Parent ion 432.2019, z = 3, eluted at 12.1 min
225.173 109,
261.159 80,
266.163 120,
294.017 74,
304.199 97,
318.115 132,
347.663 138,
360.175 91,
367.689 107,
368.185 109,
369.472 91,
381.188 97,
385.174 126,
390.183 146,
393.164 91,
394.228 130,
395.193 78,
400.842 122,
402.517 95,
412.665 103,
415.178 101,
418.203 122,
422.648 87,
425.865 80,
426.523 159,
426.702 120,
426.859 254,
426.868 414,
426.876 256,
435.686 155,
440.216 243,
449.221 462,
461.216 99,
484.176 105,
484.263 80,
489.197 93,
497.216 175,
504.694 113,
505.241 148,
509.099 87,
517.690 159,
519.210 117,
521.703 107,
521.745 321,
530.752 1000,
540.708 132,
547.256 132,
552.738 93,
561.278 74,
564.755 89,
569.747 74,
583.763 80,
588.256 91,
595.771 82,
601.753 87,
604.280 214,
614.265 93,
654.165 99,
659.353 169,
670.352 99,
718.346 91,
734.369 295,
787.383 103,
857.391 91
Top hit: SFYYNHAQHK
Confidence in the match: 0.90
Modifications: none
Share of listed intensity explained: 26%
Cleavages seen: 4 of 9
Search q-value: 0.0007
Fragment assignments: 734.37 is y6; 367.69 is y6 2+; 449.22 is y7 2+; 530.75 is y8 2+; 604.28 is y9 2+; 266.16 is y2-H2O; 595.77 is y9-NH3 2+; 497.22 is b8-H2O 2+

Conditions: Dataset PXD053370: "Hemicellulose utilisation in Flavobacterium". The sample was prepared from Flavobacterium sp. F52. Conditions of this sample: material: whole cells; medium: minimal A medium with glucose. The digestion used trypsin. MS instrument: Orbitrap Fusion.